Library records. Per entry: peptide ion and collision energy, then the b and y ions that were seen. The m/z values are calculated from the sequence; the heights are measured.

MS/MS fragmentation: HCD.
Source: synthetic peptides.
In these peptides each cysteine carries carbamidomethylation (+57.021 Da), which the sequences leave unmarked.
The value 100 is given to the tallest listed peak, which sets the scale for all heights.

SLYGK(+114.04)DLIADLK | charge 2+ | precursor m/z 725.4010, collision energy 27
147.1128 9 y1
201.1234 18 b2
260.1969 21 y2
364.1867 6 b3
375.2238 8 y3
446.2609 16 y4
515.3006 3 y8^2
543.8113 5 y9^2
559.3450 9 y5
625.3430 100 y10^2
663.3461 7 b5
672.4291 7 y6
681.8850 6 y11^2
778.3730 4 b6
787.4560 21 y7
891.4570 5 b7
1004.5411 9 b8
1029.5939 8 y8
1075.5782 5 b9
1086.6154 45 y9
1190.6052 8 b10
1249.6787 21 y10
1303.6892 5 b11

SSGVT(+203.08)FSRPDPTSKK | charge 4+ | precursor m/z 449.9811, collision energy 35
147.1128 33 y1
175.0713 38 b2
232.0928 27 b3
258.1448 9 y7^3
275.2078 24 y2
331.1612 6 b4
362.2398 19 y3
463.2875 7 y4
508.2802 13 y9^2
560.3402 100 y5
581.8144 22 y10^2
772.4199 10 y7
1015.5531 5 y9
1162.6215 8 y10

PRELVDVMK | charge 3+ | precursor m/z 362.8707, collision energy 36
147.1128 52 y1
192.1055 20 b3^2
248.6475 6 b4^2
254.1611 66 b2
278.1533 57 y2
355.6952 2 b6^2
377.2217 9 y3
383.2037 100 b3
492.2487 19 y4
496.2878 70 b4
591.3171 2 y5
595.3562 5 b5
710.3832 28 b6

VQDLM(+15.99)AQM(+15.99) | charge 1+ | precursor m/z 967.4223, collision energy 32
166.0532 32 y1
228.1343 28 b2
294.1118 43 y2
343.1612 100 b3
365.1489 38 y3
456.2453 45 b4
512.1843 37 y4
603.2807 31 b5
625.2684 8 y5
674.3178 27 b6
740.2953 3 y6
802.3763 8 b7

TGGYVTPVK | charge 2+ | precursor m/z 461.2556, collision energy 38
147.1128 34 y1
159.0764 44 b2
216.0979 20 b3
246.1812 15 y2
343.2340 100 y3
379.1612 5 b4
444.2816 38 y4
478.2296 3 b5
543.3501 15 y5
706.4134 6 y6
763.4349 9 y7
820.4564 11 y8

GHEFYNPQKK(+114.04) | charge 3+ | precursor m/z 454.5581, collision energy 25
195.0876 41 b2
261.1557 11 y1
307.6847 100 y4^2
317.6346 4 b5^2
324.1302 40 b3
364.7061 4 y5^2
374.6561 12 b6^2
389.2507 20 y2
471.1987 65 b4
517.3093 8 y3
614.3621 99 y4
634.2620 86 b5
652.8228 27 y9^2
728.4050 6 y5
748.3049 66 b6
973.4163 4 b8

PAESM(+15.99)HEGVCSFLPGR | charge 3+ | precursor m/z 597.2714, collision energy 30
165.1002 2 y3^2
169.0972 39 b2
175.1190 10 y1
221.6423 2 y4^2
232.1404 6 y2
298.1397 16 b3
329.1932 100 y3
335.1367 21 b6^2
399.6580 26 b7^2
418.7078 9 y7^2
428.1687 47 b8^2
442.2773 42 y4
477.7029 23 b9^2
532.2072 2 b5
557.7183 14 b10^2
589.3456 44 y5
601.2343 11 b11^2
629.8035 18 y11^2
669.2661 10 b6
674.7684 3 b12^2
676.3777 73 y6
746.8372 21 y13^2
798.3087 6 b7
811.3585 41 y14^2
836.4083 82 y7
846.8771 54 y15^2
855.3301 9 b8
935.4767 14 y8
954.3986 15 b9
992.4982 57 y9
1121.5408 20 y10
1258.5997 6 y11

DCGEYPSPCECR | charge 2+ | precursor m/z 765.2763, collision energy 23
276.0649 18 b2
333.0863 5 b3
335.1496 3 y2
453.1838 4 y7^2
462.1289 30 b4
464.1922 2 y3
534.7155 10 y8^2
625.1923 29 b5
627.7476 2 y10^2
707.7629 1 y11^2
721.2756 16 y5
808.3076 5 y6
809.2770 5 b7
905.3604 100 y7
1068.4237 25 y8
1197.4663 2 y9
1254.4878 8 y10

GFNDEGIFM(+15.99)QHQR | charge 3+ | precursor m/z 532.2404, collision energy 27
175.1190 4 y1
205.0972 21 b2
303.1775 9 y2
319.1401 3 b3
358.1689 3 y5^2
431.7031 21 y6^2
434.1670 2 b4
440.2365 7 y3
488.2451 5 y7^2
516.7558 52 y8^2
568.2950 8 y4
581.2771 28 y9^2
638.7906 39 y10^2
695.8121 100 y11^2
715.3304 8 y5
862.3988 21 y6
1032.5044 6 y8

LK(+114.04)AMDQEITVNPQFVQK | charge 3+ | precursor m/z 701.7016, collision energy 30
147.1128 11 y1
261.1577 4 y4^2
275.1714 12 y2
337.1705 3 b5^2
356.2292 13 b2
373.7134 19 y6^2
374.2398 12 y3
401.1998 8 b6^2
427.2664 6 b3
430.7349 5 y7^2
465.7211 17 b7^2
521.3082 17 y4
558.3068 9 b4
572.7870 27 b9^2
649.3668 5 y5
673.3338 17 b5
679.3427 4 b11^2
746.4196 100 y6
801.3923 27 b6
860.4625 68 y7
930.4349 75 b7
959.5309 26 y8
1043.5190 16 b8
1060.5786 40 y9
1144.5667 7 b9
1173.6626 7 y10
1243.6351 3 b10